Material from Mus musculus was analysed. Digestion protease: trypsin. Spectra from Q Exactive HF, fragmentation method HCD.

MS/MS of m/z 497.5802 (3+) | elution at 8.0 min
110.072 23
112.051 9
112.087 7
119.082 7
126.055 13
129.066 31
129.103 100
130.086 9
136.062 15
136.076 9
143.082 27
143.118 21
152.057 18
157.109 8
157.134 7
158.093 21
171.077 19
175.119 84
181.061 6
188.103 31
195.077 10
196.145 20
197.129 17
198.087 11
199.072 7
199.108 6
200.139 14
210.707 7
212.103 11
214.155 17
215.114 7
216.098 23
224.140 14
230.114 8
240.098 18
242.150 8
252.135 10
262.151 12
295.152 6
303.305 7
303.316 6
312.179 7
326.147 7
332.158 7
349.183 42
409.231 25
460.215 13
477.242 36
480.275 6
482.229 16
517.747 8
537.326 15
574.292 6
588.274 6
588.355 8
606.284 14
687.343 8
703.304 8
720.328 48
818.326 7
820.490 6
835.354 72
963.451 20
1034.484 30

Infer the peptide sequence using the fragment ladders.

Given a precursor m/z of 497.5802 and a charge of 3+, the neutral mass equals 1489.719 Da.

The y-ion series, read from the C-terminus, with a start of 19.018 (water plus a proton):
y1 175.119: +156.101 = R
y2 262.151: +87.032 = S
y3 349.183: +87.032 = S
y4 477.242: +128.059 = Q
y5 606.284: +129.042 = E
y6 720.328: +114.044 = N
y7 835.354: +115.026 = D
y8 963.451: +128.097 = K
y9 1034.484: +71.033 = A
Going from the last y ion to the whole peptide (MH+): 456.24 = a gap, left open

What the steps support is {456.24}AKDNEQSSR; they leave the rest open.

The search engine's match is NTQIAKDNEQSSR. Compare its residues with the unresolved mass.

- NTQI: calculated 456.233, observed 456.24
The peptide's calculated mass is 1489.712 Da.

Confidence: high
Peak identities:
| m/z | ion |
|---|---|
| 175.119 | y1 |
| 262.151 | y2 |
| 349.183 | y3 |
| 477.242 | y4 |
| 606.284 | y5 |
| 720.328 | y6 |
| 835.354 | y7 |
| 963.451 | y8 |
| 482.229 | y8 2+ |
| 1034.484 | y9 |
| 517.747 | y9 2+ |
| 574.292 | y10 2+ |
| 216.098 | b2 |
| 157.109 | y1-H2O |
| 158.093 | y1-NH3 |
| 332.158 | y3-NH3 |
| 460.215 | y4-NH3 |
| 588.274 | y5-H2O |
| 703.304 | y6-NH3 |
| 818.326 | y7-NH3 |
| 198.087 | b2-H2O |
| 199.072 | b2-NH3 |
| 326.147 | b3-H2O |
| 188.103 | a2 |
| 200.139 | internal AK |
| 212.103 | internal TQ-H2O |
| 214.155 | internal QI-CO |
| 230.114 | internal TQ |
| 242.150 | internal QI |
| 112.087 | imm R-NH3 |